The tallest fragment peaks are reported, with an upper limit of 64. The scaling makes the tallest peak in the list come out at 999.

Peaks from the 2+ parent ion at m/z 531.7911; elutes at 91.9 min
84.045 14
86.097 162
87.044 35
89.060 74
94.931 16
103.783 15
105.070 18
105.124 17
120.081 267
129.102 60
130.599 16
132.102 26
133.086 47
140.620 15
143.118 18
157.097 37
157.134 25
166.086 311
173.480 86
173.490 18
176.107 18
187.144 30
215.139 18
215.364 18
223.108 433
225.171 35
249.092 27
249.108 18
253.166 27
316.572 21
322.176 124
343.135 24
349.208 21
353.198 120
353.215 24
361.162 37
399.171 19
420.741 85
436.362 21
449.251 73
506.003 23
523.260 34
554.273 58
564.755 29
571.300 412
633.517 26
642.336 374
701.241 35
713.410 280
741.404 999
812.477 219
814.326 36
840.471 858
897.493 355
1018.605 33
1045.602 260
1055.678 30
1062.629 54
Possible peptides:
* RLWDAVVGF (very strong)
Chemical formula: C51H75N13O12
Theoretical neutral mass: 1061.5658 Da
Intensity explained: 78%
Bonds covered: 5 of 8
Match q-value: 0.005
Precursor neutral mass: 1061.568 Da
Residues whose order the peaks leave open: R1-D4
Peak annotations:
ion	m/z
imm(L/I)	86.097
imm(F)	120.081
internal VG-CO	129.102
internal VG	157.097
y1	166.086
y2	223.108
b2-NH3	253.166
y3	322.176
b7(2+)	420.741
b8(2+)	449.251
b4-NH3	554.273
b4	571.300
b5	642.336
a6	713.410
b6	741.404
a7	812.477
b7	840.471
b8	897.493

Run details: Species sampled: Homo sapiens. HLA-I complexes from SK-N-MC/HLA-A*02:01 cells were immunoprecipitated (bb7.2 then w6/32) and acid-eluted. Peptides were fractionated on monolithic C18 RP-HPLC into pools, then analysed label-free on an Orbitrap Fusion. Experimental condition: run type: fraction series; strain: SK-N-MC expressing HLA-A*02:01; material: cells; health: Ewing sarcoma; treatment: untreated; extract: HLA class I peptides (bb7.2 immunoprecipitation); fraction: 5. Enzyme: none (no digestion step). Data acquired on Orbitrap Fusion.